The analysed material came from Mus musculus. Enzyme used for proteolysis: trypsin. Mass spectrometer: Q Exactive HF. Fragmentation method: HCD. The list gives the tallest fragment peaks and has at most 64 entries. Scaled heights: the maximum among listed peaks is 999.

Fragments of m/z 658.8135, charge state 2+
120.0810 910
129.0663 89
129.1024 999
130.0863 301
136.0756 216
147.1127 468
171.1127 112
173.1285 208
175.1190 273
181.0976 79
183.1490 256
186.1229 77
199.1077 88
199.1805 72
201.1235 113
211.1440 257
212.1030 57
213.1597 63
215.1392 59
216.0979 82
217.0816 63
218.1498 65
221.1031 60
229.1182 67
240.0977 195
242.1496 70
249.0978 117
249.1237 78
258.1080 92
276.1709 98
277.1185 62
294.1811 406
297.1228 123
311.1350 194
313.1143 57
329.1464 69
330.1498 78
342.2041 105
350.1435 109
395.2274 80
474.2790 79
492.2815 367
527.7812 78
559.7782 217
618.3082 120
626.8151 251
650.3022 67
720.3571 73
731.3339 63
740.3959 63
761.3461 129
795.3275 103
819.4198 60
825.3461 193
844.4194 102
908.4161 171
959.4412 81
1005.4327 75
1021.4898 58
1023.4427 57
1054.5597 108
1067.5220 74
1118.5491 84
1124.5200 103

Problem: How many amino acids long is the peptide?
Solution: 11 residues long.

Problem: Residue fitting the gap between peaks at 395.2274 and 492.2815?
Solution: The match is proline (P): gap 97.0541, residue mass 97.0528.

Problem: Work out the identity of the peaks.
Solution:
120.0810  imm F
129.1024  y1-H2O+
130.0863  y1-NH3+
147.1127  y1+
186.1229  b2+
276.1709  y2-H2O+
294.1811  y2+
395.2274  y3+
492.2815  y4+
626.8151  parent-CH4SO++
650.3022  parent-NH3++
740.3959  y6+
761.3461  b7-CH4SO+
825.3461  b7+
959.4412  b9-CH4SO+
1005.4327  b9-H2O+
1023.4427  b9+
1124.5200  y10-CH4SO+

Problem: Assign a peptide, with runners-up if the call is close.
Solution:
- KGEM[+15.9949]DTFPTFK (prob. 0.99)

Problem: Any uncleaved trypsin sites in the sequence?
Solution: 1, after K1.

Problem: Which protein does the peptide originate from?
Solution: ATP synthase peripheral stalk subunit F6, mitochondrial (Atp5pf, P97450), residues 84 to 94.

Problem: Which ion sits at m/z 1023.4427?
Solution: m/z: 1023.4427 | Ion: b9+ | Description: the first 9 residues (KGEMDTFPT), charge 1+

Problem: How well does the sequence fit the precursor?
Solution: m/z calculated: 658.8132. Resulting error: +0.5 ppm.